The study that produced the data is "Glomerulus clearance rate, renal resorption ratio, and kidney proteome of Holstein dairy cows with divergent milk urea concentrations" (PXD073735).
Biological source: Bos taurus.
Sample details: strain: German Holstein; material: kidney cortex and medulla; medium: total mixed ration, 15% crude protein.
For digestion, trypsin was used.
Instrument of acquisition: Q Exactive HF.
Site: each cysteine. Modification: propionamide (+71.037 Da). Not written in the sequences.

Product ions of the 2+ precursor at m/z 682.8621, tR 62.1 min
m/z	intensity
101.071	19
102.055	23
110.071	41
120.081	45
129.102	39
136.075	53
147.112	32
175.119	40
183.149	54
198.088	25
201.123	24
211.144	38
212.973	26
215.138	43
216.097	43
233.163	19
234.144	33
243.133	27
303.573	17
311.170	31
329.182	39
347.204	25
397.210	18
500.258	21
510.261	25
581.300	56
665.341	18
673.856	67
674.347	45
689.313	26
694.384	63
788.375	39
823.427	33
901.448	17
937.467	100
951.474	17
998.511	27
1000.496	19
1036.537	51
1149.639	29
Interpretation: QSLVNELAYTAR
Certainty: 99%
Formula: C59H97N17O20
Mass error: +0.1 ppm
Explained intensity: 60%
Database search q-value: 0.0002
Cleavage: one end was not made by the enzyme
Labelled peaks:
175.119	y1
347.204	y3
510.261	y4
581.300	y5
694.384	y6
823.427	y7
937.467	y8
1036.537	y9
216.097	b2
329.182	b3
198.088	b2-H2O
311.170	b3-H2O
1000.496	b9-H2O
101.071	a1
673.856	precursor-H2O²⁺
674.347	precursor-NH3²⁺
201.123	int(SL)
215.138	int(EL-CO)
243.133	int(EL)
102.055	Imm-E
136.075	Imm-Y